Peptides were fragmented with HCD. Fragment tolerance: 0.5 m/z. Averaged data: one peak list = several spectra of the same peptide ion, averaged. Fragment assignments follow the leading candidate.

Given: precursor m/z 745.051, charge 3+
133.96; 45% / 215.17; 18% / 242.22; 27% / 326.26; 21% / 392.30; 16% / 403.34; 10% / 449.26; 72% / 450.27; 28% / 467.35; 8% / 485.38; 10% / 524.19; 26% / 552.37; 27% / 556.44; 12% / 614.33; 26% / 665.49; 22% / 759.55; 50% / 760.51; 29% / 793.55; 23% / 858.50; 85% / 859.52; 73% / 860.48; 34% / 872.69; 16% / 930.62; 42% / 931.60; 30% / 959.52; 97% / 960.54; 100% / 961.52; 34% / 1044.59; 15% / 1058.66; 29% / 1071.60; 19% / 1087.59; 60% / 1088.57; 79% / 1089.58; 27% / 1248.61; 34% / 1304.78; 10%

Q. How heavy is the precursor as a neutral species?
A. (m/z − 1.00728) × 3 = 2232.131 Da.

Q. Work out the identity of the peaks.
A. 759.55 -> y7, 872.69 -> y8, 1058.66 -> y10, 215.17 -> b2, 552.37 -> b5, 665.49 -> b6, 793.55 -> b7, 930.62 -> b8, 1044.59 -> b9, 1304.78 -> b11, 242.22 -> y2-H2O, 556.44 -> y5-NH3, 326.26 -> b3-H2O, 760.51 -> y7 13C, 931.60 -> b8 13C

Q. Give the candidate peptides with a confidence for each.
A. ITEAHIQHNMEGLSVQNALK
Certainty: 99%